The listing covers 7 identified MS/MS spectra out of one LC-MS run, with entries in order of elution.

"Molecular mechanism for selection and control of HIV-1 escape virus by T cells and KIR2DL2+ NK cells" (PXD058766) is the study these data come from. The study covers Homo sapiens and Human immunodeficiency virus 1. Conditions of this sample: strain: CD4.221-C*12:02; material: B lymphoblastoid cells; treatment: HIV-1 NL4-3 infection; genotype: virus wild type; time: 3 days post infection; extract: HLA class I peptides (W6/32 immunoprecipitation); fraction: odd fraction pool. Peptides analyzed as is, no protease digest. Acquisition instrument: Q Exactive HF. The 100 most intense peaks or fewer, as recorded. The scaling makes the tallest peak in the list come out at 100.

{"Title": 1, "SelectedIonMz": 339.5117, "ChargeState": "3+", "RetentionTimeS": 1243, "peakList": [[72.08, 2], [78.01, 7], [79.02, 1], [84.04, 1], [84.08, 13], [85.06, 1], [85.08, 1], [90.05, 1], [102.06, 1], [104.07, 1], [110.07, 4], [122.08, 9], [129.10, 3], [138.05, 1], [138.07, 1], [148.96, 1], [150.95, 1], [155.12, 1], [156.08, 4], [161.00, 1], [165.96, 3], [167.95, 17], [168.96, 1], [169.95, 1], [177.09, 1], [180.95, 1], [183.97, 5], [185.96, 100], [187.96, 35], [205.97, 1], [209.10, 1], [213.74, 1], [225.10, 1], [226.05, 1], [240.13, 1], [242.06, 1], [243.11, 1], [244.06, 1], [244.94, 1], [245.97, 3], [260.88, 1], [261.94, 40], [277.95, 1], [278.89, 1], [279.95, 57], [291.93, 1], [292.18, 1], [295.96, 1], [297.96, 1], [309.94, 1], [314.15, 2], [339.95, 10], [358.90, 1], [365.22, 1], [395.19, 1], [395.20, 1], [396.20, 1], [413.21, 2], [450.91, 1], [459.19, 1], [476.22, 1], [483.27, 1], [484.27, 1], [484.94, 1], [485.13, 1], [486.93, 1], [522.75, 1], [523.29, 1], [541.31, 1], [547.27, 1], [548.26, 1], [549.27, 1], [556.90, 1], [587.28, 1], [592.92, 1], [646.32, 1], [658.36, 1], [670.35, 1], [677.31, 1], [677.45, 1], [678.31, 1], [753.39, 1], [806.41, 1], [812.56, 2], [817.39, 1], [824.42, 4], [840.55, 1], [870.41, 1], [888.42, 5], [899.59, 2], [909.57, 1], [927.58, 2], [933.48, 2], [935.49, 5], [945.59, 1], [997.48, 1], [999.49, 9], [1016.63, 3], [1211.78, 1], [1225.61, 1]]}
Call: KAM[Oxidation]EKVASH - probable
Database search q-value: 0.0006 | From protein: Rho guanine nucleotide exchange factor TIAM2 (TIAM2, Q8IVF5) | Precursor neutral mass: 1015.513 Da
What each peak is:
156.08	y1 +H
243.11	y2 +S
314.15	y3 +A
413.21	y4 +V
541.31	y5 +K
670.35	y6 +E
817.39	y7 +M[Oxidation]
888.42	y8 +A
476.22	b4
138.07	y1-18
225.10	y2-18
395.20	y4-18
753.39	y7-64
824.42	y8-64
870.41	y8-18
459.19	b4-17
587.28	b5-17
72.08	imm V
84.04	imm E-18
84.08	imm K-17
102.06	imm E
110.07	imm H
85.08	imm K-17 isotope

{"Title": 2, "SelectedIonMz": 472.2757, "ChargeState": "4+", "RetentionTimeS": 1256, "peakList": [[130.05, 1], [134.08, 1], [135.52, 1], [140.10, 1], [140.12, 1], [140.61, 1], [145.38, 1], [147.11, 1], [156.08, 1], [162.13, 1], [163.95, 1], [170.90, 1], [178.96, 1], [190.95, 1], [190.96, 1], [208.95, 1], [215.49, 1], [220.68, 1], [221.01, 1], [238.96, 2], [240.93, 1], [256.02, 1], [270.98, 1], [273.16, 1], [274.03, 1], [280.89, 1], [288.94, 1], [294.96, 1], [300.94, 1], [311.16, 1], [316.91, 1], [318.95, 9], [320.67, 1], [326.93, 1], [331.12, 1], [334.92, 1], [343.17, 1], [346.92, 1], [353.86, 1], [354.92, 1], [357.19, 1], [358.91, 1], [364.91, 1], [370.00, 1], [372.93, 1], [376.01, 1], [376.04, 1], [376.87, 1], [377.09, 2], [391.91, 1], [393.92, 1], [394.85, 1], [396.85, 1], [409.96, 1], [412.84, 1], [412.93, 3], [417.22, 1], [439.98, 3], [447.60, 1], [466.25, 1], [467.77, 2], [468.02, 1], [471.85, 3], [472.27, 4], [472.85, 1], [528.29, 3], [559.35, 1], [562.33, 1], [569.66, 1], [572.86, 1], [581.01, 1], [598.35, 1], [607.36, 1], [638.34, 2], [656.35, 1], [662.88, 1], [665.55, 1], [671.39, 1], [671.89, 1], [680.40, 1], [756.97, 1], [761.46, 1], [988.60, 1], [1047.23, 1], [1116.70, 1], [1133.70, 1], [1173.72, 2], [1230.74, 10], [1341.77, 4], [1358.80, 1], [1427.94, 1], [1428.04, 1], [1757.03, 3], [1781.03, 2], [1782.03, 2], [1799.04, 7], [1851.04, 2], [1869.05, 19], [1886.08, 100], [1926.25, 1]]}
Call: [Acetyl]-SGRGKQGGKARAKAKTRS - probable
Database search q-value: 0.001 | Precursor neutral mass: 1885.074 Da
What each peak is:
562.33	y5
761.46	y7 +AK
988.60	y9 +AR
1116.70	y10 +K
1173.72	y11 +G
391.91	y11^3
1230.74	y12 +G
1358.80	y13 +Q
1757.03	y17
130.05	b1 +[Acetyl]-S
343.17	b3 +GR
528.29	b5 +GK
656.35	b6 +Q
357.19	b7^2 +G
662.88	b13^2
1781.03	b17
607.36	y12-17^2
1341.77	y13-17
671.39	y13-17^2
638.34	b6-18
467.77	parent-18^4
468.02	parent-17^4
472.27	parent^4
1886.08	parent
1782.03	b17 isotope

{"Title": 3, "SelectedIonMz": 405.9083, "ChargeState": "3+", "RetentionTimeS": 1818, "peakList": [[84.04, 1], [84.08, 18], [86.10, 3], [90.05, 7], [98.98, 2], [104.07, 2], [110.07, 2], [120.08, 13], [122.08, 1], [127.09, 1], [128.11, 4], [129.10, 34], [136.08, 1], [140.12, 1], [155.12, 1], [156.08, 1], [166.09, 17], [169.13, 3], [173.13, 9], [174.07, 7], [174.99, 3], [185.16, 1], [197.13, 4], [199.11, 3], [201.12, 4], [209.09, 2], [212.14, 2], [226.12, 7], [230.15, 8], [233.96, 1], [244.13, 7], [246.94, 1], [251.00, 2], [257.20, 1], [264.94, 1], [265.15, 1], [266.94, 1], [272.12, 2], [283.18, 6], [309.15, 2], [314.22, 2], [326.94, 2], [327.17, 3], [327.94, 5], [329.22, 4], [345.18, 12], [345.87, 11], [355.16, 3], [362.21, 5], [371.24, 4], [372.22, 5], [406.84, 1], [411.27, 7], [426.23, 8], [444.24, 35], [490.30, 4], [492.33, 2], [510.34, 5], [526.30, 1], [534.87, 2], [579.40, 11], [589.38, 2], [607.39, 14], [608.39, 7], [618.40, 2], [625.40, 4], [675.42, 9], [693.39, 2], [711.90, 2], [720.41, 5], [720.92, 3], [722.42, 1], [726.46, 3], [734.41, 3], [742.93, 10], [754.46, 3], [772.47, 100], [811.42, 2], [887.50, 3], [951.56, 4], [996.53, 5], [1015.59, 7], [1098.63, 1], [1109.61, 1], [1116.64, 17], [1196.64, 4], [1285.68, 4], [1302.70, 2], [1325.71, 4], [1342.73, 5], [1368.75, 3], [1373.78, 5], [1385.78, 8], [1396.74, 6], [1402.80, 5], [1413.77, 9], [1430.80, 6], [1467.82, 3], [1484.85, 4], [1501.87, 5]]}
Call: VTKDPGKKPVF - confident
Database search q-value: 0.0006 | From protein: Histone-lysine N-methyltransferase ASH1L (ASH1L, Q9NR48) | Precursor neutral mass: 1214.703 Da
What each peak is:
166.09	y1 +F
265.15	y2 +V
362.21	y3 +P
490.30	y4 +K
618.40	y5 +K
675.42	y6 +G
772.47	y7 +P
887.50	y8 +D
1015.59	y9 +K
1116.64	y10 +T
201.12	b2 +VT
329.22	b3 +K
444.24	b4 +D
951.56	b9
1098.63	y10-18
426.23	b4-18
173.13	a2
169.13	internal PV-28
197.13	internal PV
212.14	internal TK-18
230.15	internal TK
244.13	internal KD
257.20	internal KK
283.18	internal PGK
314.22	internal GKK
327.17	internal TKD-18
345.18	internal TKD
411.27	internal PGKK
607.39	internal PGKKPV
84.08	imm K-17
120.08	imm F
608.39	internal PGKKPV isotope

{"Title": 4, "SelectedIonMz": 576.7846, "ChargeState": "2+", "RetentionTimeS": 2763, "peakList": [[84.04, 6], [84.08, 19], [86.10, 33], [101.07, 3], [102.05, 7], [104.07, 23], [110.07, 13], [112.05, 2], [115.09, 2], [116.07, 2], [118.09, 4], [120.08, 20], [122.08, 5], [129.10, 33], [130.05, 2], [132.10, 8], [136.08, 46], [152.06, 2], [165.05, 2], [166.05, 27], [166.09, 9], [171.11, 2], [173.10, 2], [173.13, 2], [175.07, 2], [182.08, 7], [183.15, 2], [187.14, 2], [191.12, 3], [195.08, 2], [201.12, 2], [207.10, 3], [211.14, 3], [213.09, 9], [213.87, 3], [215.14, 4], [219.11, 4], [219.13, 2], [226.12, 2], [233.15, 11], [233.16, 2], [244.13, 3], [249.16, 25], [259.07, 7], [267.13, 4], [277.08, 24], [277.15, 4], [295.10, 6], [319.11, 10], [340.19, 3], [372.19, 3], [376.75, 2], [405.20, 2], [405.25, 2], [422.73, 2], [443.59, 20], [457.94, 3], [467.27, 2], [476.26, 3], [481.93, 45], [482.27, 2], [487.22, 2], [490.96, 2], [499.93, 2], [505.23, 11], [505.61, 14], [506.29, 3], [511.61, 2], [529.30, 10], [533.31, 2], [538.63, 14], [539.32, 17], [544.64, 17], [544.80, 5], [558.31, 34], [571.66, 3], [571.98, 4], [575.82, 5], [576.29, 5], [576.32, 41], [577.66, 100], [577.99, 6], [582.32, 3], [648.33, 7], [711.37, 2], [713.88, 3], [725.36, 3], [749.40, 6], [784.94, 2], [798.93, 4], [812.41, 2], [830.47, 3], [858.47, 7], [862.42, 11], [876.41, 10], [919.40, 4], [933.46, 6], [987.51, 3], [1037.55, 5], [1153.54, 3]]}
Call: YLKQDPLEM[Oxidation] - confident
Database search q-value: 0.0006 | From protein: Interleukin-10 receptor subunit alpha (IL10RA, Q13651) | Precursor neutral mass: 1151.555 Da
What each peak is:
166.05	y1 +M[Oxidation]
295.10	y2 +E
505.23	y4 +PL
876.41	y7 +KQD
277.15	b2 +YL
405.25	b3 +K
533.31	b4 +Q
648.33	b5 +D
858.47	b7 +PL
987.51	b8 +E
277.08	y2-18
487.22	y4-18
812.41	y7-64
249.16	a2
830.47	a7
340.19	internal PLE
372.19	internal KQD
84.04	imm E-18
84.08	imm K-17
86.10	imm L/I
101.07	imm Q
102.05	imm E
136.08	imm Y

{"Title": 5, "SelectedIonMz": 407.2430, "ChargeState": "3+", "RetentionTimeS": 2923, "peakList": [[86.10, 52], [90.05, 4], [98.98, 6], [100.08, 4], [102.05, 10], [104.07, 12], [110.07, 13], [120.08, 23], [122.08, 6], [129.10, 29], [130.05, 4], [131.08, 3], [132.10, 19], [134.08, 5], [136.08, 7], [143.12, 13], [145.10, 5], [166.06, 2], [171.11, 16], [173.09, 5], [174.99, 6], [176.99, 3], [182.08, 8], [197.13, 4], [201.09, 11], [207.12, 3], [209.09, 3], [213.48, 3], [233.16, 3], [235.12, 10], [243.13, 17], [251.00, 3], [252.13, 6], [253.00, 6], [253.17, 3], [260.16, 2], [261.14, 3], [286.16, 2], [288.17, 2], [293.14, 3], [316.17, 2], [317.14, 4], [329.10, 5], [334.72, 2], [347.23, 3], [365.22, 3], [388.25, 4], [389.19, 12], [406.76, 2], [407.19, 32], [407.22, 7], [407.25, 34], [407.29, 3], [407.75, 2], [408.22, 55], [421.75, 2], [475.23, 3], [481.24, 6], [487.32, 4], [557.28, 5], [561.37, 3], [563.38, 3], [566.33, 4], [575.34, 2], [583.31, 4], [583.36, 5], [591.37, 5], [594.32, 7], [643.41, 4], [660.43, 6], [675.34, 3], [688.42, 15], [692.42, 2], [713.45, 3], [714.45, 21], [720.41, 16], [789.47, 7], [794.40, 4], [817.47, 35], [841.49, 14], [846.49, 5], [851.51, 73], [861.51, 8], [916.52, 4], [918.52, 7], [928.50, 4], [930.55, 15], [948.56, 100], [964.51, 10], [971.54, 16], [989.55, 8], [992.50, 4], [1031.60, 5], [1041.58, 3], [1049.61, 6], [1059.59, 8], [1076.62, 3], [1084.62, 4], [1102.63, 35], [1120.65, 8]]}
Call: VATPHARIIEL - confident
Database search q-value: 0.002 | From protein: Amyloid-beta A4 precursor protein-binding family A member 3 (APBA3, O96018) | Precursor neutral mass: 1218.707 Da
What each peak is:
132.10	y1 +L
261.14	y2 +E
643.41	y5 +RII
714.45	y6 +A
851.51	y7 +H
948.56	y8 +P
1049.61	y9 +T
1120.65	y10 +A
171.11	b2 +VA
846.49	b8
243.13	y2-18
930.55	y8-18
1031.60	y9-18
1102.63	y10-18
143.12	a2
145.10	internal AT-28
173.09	internal AT
207.12	internal PH-28
235.12	internal PH
575.34	internal PHARI
688.42	internal PHARII
86.10	imm L/I
102.05	imm E
110.07	imm H

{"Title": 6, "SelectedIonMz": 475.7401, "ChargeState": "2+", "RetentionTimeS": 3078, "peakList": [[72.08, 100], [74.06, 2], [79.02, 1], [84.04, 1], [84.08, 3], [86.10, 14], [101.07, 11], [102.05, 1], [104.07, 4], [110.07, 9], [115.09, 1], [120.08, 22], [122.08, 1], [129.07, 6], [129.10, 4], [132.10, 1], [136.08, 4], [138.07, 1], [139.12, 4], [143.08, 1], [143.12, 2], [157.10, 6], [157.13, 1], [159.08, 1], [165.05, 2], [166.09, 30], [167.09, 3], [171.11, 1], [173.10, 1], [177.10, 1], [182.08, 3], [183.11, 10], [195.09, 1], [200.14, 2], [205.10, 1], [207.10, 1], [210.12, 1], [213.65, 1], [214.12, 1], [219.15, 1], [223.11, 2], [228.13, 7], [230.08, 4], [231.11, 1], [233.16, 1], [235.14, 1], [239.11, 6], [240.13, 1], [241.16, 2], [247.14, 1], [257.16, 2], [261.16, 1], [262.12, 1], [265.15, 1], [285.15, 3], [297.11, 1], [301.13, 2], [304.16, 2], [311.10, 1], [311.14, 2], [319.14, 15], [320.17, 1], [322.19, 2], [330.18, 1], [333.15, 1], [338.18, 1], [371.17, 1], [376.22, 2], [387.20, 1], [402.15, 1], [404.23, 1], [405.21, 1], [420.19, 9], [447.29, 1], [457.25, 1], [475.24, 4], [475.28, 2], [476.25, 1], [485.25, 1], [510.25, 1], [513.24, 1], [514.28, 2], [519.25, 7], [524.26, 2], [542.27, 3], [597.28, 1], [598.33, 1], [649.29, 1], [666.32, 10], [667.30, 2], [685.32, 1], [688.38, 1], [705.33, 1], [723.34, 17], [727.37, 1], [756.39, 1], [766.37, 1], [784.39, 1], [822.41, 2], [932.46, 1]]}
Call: GAVGFVTHY - confident
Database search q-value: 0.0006 | From protein: Pecanex-like protein 2 (PCNX2, A6NKB5) | Precursor neutral mass: 949.466 Da
What each peak is:
182.08	y1 +Y
319.14	y2 +H
420.19	y3 +T
519.25	y4 +V
666.32	y5 +F
723.34	y6 +G
822.41	y7 +V
129.07	b2 +GA
228.13	b3 +V
285.15	b4 +G
301.13	y2-18
705.33	y6-18
210.12	b3-18
101.07	a2
200.14	a3
257.16	a4
129.10	internal VG-28
143.12	internal AV-28
157.10	internal VG
171.11	internal AV
177.10	internal GF-28
205.10	internal GF
219.15	internal FV-28
239.11	internal TH
247.14	internal FV
304.16	internal VGF
320.17	internal VTH-18
338.18	internal VTH
405.21	internal GFVT
485.25	internal FVTH
72.08	imm V
74.06	imm T
110.07	imm H
120.08	imm F
136.08	imm Y

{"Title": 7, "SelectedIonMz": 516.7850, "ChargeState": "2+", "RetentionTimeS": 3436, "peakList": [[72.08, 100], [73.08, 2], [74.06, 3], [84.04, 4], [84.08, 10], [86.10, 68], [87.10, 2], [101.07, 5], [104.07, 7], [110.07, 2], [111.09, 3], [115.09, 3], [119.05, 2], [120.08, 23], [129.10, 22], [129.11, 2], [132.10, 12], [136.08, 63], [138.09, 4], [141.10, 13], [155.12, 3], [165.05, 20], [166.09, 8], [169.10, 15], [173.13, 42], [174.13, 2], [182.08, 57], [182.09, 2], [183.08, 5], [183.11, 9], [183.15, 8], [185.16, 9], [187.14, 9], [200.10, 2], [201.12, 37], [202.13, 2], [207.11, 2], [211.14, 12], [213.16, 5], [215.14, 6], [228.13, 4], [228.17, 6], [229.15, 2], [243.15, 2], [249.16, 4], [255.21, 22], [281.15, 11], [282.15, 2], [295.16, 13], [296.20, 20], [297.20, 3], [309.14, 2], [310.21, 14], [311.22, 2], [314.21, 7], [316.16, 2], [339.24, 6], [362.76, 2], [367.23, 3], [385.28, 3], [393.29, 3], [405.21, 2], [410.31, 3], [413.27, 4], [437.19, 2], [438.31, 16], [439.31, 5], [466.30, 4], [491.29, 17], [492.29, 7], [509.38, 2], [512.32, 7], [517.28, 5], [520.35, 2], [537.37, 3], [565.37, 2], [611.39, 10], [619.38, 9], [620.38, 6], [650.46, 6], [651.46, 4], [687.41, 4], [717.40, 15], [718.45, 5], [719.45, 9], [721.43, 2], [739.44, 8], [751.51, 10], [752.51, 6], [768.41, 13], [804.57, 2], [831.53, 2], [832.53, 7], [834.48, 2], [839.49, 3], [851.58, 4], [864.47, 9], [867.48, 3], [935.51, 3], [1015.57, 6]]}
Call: PAFPRAQVF - probable
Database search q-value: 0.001 | From protein: Sorting nexin-15 (SNX15, Q9NRS6) | Precursor neutral mass: 1031.555 Da
What each peak is:
166.09	y1 +F
717.40	y6
864.47	y7 +F
935.51	y8 +A
169.10	b2 +PA
316.16	b3 +F
768.41	b7
867.48	b8 +V
141.10	a2
839.49	a8
72.08	imm V
84.04	imm Q-17
101.07	imm Q
120.08	imm F
73.08	imm V isotope
Apparently also in the isolation window: VTIVKPIVY, charge 2, m/z 516.33; its peaks: y1 182.08, b2 201.12, y2 281.15, b3 314.21, b4 413.27, y4 491.29, y5 619.38, y6 718.45, b7 751.51, y7 831.53